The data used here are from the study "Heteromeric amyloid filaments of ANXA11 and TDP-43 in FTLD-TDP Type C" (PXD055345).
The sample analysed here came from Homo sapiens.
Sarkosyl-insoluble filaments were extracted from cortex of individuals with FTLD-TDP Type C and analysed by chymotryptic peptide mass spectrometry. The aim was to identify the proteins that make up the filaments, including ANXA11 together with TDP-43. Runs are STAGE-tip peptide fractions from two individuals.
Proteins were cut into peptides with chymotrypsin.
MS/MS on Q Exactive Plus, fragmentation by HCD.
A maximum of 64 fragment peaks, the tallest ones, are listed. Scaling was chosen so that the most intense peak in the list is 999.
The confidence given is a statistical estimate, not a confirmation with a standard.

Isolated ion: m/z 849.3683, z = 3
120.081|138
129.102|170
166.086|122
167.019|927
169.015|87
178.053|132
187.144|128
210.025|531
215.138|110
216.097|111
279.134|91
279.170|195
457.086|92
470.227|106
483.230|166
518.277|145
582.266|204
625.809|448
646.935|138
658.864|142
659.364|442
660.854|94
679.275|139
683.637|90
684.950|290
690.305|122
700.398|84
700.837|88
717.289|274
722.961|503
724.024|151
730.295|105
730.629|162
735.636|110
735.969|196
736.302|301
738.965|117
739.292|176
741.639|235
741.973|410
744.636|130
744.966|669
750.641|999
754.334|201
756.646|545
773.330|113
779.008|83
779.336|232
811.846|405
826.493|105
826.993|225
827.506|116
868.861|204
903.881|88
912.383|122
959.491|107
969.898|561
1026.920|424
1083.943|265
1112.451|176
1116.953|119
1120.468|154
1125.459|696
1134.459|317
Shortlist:
1. GGPRDQGSRHDSEQDNSDNNTIF	0.99
Mods: none; Chemical formula: C100H152N36O43; Theoretical neutral mass: 2545.0814 Da; Mass error: +0.7 ppm; Matched intensity: 27%; Backbone bonds with an ion: 12 of 22; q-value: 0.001; Source protein: RNA-binding protein FUS (FUS, P35637); Location: 266-288; Protein's organism: Homo sapiens; Neutral mass: 2545.083 Da
Fragment matches: {"b21-H2O++": 1125.459, "b18++": 969.898, "b19++": 1026.920, "b15++": 811.846, "b21++": 1134.459, "b20++": 1083.943, "b11++": 582.266, "b16++": 868.861, "b14++": 754.334, "y2+": 279.170, "b5+": 483.230, "imm. F": 120.081, "b17++": 912.383, "y1+": 166.086, "b13++": 690.305}